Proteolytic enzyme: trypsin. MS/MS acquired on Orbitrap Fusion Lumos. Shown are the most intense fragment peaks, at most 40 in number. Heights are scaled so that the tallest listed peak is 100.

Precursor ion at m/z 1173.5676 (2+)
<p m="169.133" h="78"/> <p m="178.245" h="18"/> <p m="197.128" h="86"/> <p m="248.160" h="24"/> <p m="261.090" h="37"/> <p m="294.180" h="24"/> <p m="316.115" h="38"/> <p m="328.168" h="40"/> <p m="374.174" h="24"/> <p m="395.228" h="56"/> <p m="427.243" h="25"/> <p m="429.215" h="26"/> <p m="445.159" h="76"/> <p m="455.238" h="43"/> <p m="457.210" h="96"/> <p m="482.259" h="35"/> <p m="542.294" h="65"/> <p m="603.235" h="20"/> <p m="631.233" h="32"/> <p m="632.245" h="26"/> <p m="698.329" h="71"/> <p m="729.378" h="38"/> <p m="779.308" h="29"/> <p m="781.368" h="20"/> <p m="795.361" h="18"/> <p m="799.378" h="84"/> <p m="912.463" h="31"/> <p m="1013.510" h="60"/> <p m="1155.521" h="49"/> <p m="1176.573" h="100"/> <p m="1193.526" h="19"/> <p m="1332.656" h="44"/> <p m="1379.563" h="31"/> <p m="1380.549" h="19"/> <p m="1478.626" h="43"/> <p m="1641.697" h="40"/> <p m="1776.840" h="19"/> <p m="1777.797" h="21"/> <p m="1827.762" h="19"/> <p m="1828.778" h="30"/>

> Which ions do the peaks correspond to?
a2	169.133
b2	197.128
internal ME	261.090
y2	294.180
b3	328.168
internal MEL	374.174
y3	395.228
a4	429.215
b4	457.210
y4	482.259
y6	698.329
y7-H2O	781.368
y7	799.378
y8	912.463
y9	1013.510
y10	1176.573
y12	1332.656

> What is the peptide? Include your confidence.
PVMELSENNGVYTLTSESTFK, confident